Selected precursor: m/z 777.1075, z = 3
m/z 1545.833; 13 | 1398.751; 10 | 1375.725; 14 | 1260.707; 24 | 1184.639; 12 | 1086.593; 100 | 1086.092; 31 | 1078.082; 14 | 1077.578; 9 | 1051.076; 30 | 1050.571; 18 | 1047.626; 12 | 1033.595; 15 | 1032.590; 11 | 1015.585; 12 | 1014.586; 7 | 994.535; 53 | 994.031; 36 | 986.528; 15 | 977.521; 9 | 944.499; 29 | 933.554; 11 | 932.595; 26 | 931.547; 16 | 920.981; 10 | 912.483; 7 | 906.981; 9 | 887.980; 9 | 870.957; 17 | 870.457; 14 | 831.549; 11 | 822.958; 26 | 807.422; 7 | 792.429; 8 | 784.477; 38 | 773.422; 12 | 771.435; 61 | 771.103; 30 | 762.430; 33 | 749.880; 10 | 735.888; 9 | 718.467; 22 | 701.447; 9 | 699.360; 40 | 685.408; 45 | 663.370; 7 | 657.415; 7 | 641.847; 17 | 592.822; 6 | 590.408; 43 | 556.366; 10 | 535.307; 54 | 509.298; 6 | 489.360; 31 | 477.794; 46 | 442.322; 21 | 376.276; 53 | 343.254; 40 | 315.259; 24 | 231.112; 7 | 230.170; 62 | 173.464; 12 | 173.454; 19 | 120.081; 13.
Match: (+229.16)-LVNEVFTIDDTLQTLK(+229.16) with a sodium ion in place of a proton (+21.982 Da) (unlocalised)
Match probability: 0.90
From protein: Tektin-5 (TEKT5, Q96M29) | Protein's organism: Homo sapiens
Peak labels:
m/z 376.276: y1+
m/z 489.360: y2+
m/z 590.408: y3+
m/z 718.467: y4+
m/z 831.549: y5+
m/z 932.595: y6+
m/z 535.307: y7++
m/z 1184.639: y8+
m/z 592.822: y8++
m/z 1545.833: y11+
m/z 773.422: y11++
m/z 822.958: y12++
m/z 944.499: y14++
m/z 994.031: y15++
m/z 343.254: b1+
m/z 442.322: b2+
m/z 556.366: b3+
m/z 685.408: b4+
m/z 784.477: b5+
m/z 931.547: b6+
m/z 1032.590: b7+
m/z 1260.707: b9+
m/z 1014.586: b7-H2O+
m/z 315.259: a1+
m/z 657.415: a4+
m/z 771.103: precursor-H2O+++
m/z 771.435: precursor-NH3+++
m/z 120.081: F immonium
m/z 230.170: whole tag
m/z 994.535: y15++ 13C

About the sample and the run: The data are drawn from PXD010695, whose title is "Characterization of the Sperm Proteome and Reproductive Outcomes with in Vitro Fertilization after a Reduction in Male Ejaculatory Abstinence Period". organism=Homo sapiens. Conditions of this sample: material: sperm from semen; clinical group: normal. Protein cleavage by trypsin. Spectra were acquired by HCD fragmentation; the instrument was Orbitrap Fusion.